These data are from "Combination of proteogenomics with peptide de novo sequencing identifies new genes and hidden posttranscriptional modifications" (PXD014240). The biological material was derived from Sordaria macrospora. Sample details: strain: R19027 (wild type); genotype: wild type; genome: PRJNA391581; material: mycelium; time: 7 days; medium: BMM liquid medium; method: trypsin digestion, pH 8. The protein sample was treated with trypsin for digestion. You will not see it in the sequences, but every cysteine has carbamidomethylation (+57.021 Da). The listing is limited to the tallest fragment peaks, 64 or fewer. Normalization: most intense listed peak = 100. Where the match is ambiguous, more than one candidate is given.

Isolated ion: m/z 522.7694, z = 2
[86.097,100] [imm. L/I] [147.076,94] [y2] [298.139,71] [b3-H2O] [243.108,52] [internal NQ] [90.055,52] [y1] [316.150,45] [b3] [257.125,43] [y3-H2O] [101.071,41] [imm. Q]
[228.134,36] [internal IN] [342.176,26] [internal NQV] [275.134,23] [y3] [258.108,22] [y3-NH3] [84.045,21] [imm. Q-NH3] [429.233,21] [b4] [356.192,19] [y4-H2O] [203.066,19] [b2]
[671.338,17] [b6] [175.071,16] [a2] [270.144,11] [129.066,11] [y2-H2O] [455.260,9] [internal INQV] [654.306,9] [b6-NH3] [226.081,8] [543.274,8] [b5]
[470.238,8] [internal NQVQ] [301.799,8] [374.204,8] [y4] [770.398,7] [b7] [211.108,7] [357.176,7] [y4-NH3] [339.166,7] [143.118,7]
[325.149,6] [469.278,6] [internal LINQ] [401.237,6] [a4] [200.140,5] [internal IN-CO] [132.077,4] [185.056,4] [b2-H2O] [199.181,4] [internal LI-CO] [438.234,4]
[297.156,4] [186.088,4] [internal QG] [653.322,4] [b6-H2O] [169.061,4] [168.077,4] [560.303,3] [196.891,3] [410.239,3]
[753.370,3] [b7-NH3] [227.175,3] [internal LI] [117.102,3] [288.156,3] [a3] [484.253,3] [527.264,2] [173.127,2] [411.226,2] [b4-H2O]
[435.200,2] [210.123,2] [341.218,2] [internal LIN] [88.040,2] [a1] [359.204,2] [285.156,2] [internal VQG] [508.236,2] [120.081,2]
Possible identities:
* DSLINQVQGA - 99%
PTMs: none
Error: -0.5 ppm
Explained intensity: 89%
Bond coverage: 8 of 9
Protein match: MSC1 protein (SMACR_07332, A0A8S8ZCX6)
Species: Sordaria macrospora
Measured neutral mass: 1043.524 Da
Residues the ladder does not order: D1-S2